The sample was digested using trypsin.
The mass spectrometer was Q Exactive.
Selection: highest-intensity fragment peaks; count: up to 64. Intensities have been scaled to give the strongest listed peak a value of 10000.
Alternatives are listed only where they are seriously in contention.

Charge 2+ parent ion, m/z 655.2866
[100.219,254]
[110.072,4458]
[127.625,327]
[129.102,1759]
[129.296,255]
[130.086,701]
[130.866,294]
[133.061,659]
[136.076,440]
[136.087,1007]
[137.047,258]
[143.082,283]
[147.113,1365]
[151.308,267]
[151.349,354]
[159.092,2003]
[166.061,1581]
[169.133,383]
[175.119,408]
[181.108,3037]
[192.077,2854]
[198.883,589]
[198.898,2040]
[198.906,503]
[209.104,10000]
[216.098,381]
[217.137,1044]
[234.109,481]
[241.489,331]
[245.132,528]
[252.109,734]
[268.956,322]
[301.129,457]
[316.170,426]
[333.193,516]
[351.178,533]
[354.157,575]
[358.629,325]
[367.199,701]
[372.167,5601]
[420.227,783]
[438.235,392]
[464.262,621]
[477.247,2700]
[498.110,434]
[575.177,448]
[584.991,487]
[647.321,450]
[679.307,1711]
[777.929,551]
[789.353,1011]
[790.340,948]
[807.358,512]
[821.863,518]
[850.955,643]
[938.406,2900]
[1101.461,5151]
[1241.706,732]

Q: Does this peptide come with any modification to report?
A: No modifications to list.

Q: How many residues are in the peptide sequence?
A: 11 residues.

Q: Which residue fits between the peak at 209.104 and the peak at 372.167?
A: Gap of 163.063 observed, consistent with residue mass 163.063 for tyrosine (Y).

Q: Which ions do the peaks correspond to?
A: 147.113 = y1 +K, 333.193 = y2 +W, 420.227 = y3 +S, 477.247 = y4 +G, 679.307 = y6 +SD, 807.358 = y7 +Q, 938.406 = y8 +M, 1101.461 = y9 +Y, 209.104 = b2 +AH, 372.167 = b3 +Y, 129.102 = y1-18, 130.086 = y1-17, 316.170 = y2-17, 789.353 = y7-18, 790.340 = y7-17, 354.157 = b3-18, 181.108 = a2, 216.098 = internal QS, 301.129 = internal HY, 110.072 = H immonium, 136.076 = Y immonium, 159.092 = W immonium

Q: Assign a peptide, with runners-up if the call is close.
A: {"AHYMQSDGSWK": 0.99}